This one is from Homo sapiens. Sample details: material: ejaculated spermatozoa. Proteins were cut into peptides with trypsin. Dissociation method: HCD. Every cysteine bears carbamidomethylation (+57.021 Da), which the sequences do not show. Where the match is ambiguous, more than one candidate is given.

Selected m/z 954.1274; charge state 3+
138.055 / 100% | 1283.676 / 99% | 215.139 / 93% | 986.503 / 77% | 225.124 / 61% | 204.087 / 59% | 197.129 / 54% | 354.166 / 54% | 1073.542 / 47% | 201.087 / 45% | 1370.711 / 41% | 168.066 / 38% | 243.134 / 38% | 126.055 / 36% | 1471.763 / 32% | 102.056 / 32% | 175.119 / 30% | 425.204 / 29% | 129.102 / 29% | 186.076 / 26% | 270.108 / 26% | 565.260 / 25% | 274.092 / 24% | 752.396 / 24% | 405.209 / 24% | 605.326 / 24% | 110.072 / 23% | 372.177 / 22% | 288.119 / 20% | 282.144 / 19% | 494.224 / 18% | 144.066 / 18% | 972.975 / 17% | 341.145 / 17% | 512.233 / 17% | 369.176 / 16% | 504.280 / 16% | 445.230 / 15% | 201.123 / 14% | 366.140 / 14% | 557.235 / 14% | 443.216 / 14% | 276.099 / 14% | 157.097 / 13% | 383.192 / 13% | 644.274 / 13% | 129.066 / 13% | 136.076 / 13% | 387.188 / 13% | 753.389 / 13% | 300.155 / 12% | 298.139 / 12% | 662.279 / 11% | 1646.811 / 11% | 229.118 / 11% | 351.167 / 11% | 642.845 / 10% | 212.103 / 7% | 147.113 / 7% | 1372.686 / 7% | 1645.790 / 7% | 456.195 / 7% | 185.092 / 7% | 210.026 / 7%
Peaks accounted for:
mz,ion
175.119,y1
405.209,y3
504.280,y4
605.326,y5
752.396,y6
445.230,y7++
986.503,y8
1073.542,y9
1283.676,y11
1370.711,y12
1471.763,y13
387.188,a3
270.108,int. EAS-H2O
282.144,int. AEV-H2O
288.119,int. EAS
300.155,int. AEV
102.056,E immonium
110.072,H immonium
Sequence: [+43.0058]-EIEASAEVSPTTMTSPISPHFTVTER
Reliability: probable
Modified residues: carbamylation on the N-terminus
Chemical formula: C122H194N32O45S
Calculated monoisotopic mass: 2859.3597 Da
Cleavages seen: 11 of 25
Protein: Acrosin-binding protein (ACRBP, Q8NEB7)
Position in protein: 137-162
Species: Homo sapiens
Neutral mass: 2859.360 Da